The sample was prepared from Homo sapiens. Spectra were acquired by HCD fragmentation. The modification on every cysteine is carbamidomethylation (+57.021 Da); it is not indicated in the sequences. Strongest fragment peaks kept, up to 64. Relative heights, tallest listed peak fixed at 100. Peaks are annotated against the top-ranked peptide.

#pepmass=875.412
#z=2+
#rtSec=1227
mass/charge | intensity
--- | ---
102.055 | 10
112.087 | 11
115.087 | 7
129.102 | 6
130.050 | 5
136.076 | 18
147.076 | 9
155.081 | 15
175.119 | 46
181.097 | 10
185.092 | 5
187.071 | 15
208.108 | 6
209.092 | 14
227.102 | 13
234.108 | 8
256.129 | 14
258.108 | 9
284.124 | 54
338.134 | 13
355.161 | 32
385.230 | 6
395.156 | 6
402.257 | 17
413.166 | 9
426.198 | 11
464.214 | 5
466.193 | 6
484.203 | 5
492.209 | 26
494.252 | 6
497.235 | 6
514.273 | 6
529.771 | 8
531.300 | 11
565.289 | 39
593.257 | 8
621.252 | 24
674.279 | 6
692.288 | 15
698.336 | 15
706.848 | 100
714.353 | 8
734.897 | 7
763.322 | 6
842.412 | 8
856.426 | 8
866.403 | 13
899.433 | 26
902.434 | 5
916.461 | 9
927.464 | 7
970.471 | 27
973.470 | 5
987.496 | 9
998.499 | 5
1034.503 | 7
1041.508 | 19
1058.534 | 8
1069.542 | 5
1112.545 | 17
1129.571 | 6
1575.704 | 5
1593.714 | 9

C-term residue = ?
Arginine (R)

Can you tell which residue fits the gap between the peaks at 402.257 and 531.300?
The step is 129.043; glutamate (E) has residue mass 129.043 and matches it.

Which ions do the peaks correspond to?
706.848: y15^2; 284.124: int EPG; 175.119: y1; 565.289: y12^2; 355.161: int PGEA; 970.471: y10-NH3; 492.209: b5; 899.433: y9-NH3; 621.252: b6; 1041.508: y11-NH3; 1112.545: y12-NH3; 402.257: y3; 692.288: b7; 698.336: y15-NH3^2; 187.071: int GE; 155.081: int PG; 209.092: b2; 227.102: int PE; 866.403: prec-H2O^2; 338.134: b3; 531.300: y4; 426.198: int PGEAA; 112.087: Imm-R-NH3; 102.055: Imm-E; 181.097: a2; 916.461: y9; 258.108: int GEA; 413.166: int EPGE; 987.496: y10; 714.353: y6-NH3; 1058.534: y11; 529.771: y11^2; 593.257: a6; 842.412: y8-NH3; 494.252: y10^2; 497.235: int PGEAAA; 514.273: y4-NH3; 1129.571: y12; 674.279: b7-H2O; 385.230: y3-NH3; 763.322: b8; 464.214: a5; 1575.704: b17

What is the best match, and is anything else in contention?
1. [-17.0265]-QPEPGEAAAGGAAEEARR: 99%